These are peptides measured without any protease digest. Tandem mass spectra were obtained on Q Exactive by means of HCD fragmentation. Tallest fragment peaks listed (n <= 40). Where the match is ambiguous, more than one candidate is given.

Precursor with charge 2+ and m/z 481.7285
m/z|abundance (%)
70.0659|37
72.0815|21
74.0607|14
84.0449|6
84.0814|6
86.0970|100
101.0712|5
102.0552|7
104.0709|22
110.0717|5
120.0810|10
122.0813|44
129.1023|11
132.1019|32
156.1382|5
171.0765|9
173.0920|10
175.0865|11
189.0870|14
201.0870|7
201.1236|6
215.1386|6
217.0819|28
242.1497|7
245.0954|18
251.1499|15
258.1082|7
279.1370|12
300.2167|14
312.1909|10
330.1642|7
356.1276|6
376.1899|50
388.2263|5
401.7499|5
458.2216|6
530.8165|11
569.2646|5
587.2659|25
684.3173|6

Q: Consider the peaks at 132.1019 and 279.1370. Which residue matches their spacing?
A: A difference of 147.0351 is observed; it matches methionine (M) with oxidation, residue mass 147.0354.

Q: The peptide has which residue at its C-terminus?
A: Leucine or isoleucine (L/I)

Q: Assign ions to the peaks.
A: Imm-P (70.0659) | a(1) (74.0607) | Imm-E-H2O (84.0449) | Imm-L/I (86.0970) | Imm-Q (101.0712) | Imm-E (102.0552) | y(1) (132.1019) | a(2) (189.0870) | y(2)-CH4SO (215.1386) | b(2) (217.0819) | IQ internal (242.1497) | PM(+15.99) internal (245.0954) | QE internal (258.1082) | y(2) (279.1370) | y(3)-CH4SO (312.1909) | b(3) (330.1642) | y(3) (376.1899) | b(4) (458.2216) | b(5) (587.2659) | b(6) (684.3173)

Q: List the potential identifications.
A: TDIQEPM(+15.99)L 0.98

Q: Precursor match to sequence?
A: By calculation the m/z is 481.7286, which means an error of -0.2 ppm.

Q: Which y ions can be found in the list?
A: y1, y2 and y3.

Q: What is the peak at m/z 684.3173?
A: m/z 684.3173 is due to b(6), that is, the first 6 residues (TDIQEP), charge 1+.

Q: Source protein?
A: Ubiquilin-1 (UBQLN1, Q9UMX0), residues 277 to 284 (not unique: other genes encoding it, 1).